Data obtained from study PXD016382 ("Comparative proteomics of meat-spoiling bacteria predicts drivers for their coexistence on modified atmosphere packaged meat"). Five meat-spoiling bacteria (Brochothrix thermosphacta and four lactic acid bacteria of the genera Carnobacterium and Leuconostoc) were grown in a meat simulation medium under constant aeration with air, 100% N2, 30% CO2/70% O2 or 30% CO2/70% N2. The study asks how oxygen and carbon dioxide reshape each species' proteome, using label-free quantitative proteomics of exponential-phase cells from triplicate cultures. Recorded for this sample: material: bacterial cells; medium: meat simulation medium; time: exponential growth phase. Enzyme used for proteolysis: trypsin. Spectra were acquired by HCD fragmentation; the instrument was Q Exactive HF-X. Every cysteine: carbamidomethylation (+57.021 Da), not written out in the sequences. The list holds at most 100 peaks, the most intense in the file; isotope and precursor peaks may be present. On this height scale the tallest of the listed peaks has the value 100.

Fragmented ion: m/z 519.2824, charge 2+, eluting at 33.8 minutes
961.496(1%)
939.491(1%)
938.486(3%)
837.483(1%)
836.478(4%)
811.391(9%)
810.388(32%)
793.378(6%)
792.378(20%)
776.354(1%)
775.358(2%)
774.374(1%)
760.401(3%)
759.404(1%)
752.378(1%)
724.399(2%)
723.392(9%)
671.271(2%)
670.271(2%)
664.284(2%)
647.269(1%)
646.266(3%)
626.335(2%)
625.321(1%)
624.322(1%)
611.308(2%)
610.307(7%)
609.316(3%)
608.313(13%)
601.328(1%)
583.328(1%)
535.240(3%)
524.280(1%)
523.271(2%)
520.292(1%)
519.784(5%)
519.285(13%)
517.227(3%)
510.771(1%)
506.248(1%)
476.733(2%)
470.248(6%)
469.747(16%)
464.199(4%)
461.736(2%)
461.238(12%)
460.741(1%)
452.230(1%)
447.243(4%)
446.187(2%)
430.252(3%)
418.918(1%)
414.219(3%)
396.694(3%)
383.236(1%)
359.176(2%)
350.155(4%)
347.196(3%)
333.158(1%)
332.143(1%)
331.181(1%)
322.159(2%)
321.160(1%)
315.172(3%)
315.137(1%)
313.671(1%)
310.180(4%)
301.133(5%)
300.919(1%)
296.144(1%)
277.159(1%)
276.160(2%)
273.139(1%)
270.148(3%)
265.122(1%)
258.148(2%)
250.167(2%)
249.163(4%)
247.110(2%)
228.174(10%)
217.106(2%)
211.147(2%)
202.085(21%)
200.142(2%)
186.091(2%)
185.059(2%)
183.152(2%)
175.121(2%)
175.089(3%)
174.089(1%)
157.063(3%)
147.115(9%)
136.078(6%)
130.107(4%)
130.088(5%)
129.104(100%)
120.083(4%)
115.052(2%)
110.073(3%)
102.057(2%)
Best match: SNILYHYK, firm, 99%
Modified residues: none
Monoisotopic mass: 1036.5342 Da
Cleavages seen: 6 of 7
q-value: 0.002
Protein match: Putative transcriptional regulator, TetR family (BTBSAS_160026, A0A1D2JTL8)
Annotation: {"129.104": "y1-H2O", "202.085": "b2", "519.285": "prec(2+)", "147.115": "y1", "723.392": "y5", "610.307": "y4", "136.078": "Y immonium", "130.088": "y1-NH3", "519.784": "prec(2+) M+1", "447.243": "y3", "130.107": "y1-H2O M+1", "310.180": "y2", "836.478": "y6", "315.172": "b3", "110.073": "H immonium", "185.059": "b2-NH3", "724.399": "y5 M+1", "611.308": "y4 M+1", "174.089": "a2", "837.483": "y6 M+1", "510.771": "prec-NH3(2+)"}